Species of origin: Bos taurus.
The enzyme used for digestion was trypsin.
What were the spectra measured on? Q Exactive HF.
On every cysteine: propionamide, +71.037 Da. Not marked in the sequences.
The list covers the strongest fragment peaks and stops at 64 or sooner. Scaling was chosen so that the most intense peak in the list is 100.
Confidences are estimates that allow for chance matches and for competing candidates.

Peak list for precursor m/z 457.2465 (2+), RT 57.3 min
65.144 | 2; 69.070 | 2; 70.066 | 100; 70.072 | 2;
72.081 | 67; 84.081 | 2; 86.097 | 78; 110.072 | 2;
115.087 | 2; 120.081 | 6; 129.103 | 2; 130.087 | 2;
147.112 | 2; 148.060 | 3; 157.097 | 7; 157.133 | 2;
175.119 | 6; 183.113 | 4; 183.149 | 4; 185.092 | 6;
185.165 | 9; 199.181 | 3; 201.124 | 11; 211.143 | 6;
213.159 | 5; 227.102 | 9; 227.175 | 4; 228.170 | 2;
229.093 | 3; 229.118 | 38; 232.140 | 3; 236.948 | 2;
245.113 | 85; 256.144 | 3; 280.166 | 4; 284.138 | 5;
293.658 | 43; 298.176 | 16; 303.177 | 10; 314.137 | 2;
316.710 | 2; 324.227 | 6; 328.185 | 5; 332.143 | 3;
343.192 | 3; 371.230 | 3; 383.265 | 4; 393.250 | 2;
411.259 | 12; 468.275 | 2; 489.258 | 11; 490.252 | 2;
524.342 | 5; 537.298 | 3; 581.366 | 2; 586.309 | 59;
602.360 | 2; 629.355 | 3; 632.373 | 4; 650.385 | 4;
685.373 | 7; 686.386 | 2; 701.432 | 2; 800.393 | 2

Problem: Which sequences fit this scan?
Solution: IDVPWAGR
Estimated probability: 99%

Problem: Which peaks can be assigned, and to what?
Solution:
P immonium: 70.066
V immonium: 72.081
L/I immonium: 86.097
y1: 175.119
a2: 201.124
b2: 229.118
y2: 232.140
int(PW-CO): 256.144
int(PW): 284.138
y5++: 293.658
y3: 303.177
b3: 328.185
y6++: 343.192
y4: 489.258
y5: 586.309
y6: 685.373